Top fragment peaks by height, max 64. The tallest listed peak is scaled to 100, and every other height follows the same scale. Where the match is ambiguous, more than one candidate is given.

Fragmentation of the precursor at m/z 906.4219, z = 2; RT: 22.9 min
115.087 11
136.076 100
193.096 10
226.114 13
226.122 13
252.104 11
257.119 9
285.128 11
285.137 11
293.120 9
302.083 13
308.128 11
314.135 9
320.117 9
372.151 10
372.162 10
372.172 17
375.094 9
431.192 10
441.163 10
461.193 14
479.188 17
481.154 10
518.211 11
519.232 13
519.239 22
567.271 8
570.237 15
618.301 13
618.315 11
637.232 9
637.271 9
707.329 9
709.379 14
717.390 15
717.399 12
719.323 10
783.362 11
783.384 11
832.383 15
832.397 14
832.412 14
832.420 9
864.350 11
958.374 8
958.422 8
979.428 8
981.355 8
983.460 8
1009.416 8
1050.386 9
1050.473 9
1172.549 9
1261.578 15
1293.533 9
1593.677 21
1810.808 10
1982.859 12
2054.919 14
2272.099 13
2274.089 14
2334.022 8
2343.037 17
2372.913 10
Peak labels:
  372.16 b3+
  519.23 b4+
  618.30 b5+
  717.39 b6+
  832.40 b7+
  1172.55 b10+
  1593.68 b13+
  136.08 immonium Y
Shortlist:
#1 FSHFVVDPDQEYEVT: confident, 99%
Modified residues: none | Formula: C83H114N18O28 | Theoretical neutral mass: 1810.8050 Da | Error: +13.4 ppm | Matched intensity: 24% | Bonds covered: 7 of 14 | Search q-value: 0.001 | Species: Homo sapiens | Precursor neutral mass: 1810.829 Da

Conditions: The sample was taken from Homo sapiens. Recorded for this sample: run type: fraction series; strain: IHW09023; material: HLA-homozygous B lymphoblastoid cells; medium: RPMI with 15% fetal bovine serum and sodium pyruvate; extract: HLA-DQ-bound peptides (SPVL3 antibody affinity eluate); fraction: RP-HPLC fraction 22. No protease was added before measurement. Spectra from TripleTOF 5600.